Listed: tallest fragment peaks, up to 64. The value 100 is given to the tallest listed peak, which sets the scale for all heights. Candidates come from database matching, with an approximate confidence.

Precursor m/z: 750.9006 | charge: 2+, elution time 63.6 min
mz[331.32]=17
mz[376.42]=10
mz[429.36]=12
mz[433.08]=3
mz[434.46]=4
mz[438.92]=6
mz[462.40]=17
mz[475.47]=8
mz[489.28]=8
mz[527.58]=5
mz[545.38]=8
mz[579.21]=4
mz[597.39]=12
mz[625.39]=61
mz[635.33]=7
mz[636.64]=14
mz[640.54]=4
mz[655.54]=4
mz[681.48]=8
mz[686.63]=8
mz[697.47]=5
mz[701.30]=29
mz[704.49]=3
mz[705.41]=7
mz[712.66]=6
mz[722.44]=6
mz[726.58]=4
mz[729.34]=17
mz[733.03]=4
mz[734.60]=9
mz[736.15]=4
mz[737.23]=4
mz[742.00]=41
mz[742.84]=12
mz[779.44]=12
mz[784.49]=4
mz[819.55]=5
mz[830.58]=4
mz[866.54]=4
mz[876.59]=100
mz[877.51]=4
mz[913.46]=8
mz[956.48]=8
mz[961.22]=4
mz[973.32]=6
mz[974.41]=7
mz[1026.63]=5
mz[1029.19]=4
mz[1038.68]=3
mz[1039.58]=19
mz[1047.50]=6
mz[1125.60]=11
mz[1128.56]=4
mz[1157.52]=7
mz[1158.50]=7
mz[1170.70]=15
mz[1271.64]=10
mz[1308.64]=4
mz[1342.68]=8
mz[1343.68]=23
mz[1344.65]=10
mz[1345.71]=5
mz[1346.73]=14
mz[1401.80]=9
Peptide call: [TMT6plex]-TMYPGSC[Carbamidomethyl]VK[TMT6plex]
How sure: 99%
Also possible: nothing close
Molecular formula: C60[13C]8H111N13[15N]2O18S2 | Error: -1.0 ppm | Explained intensity: 50% | Bonds covered: 6 of 8 | Protein match: A-kinase anchor protein 9 (AKAP9, Q99996) | Measured neutral mass: 1499.787 Da | Order taken from the database: P4-S6
Peak labels:
| m/z | ion |
|---|---|
| 376.42 | y1 |
| 475.47 | y2 |
| 635.33 | y3 |
| 876.59 | y6 |
| 438.92 | y6 2+ |
| 1039.58 | y7 |
| 1170.70 | y8 |
| 331.32 | b1 |
| 462.40 | b2 |
| 625.39 | b3 |
| 866.54 | b6 |
| 1026.63 | b7 |
| 1125.60 | b8 |
| 434.46 | a2 |
| 597.39 | a3 |
| 779.44 | b5 or y5 |
| 742.00 | precursor-H2O 2+ |
| 877.51 | y6 iso1 |

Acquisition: organism=Homo sapiens. Protease for the digest: trypsin. MS/MS on Orbitrap Fusion Lumos, fragmentation by CID. MS2 resolution: low (0.5 m/z tolerance).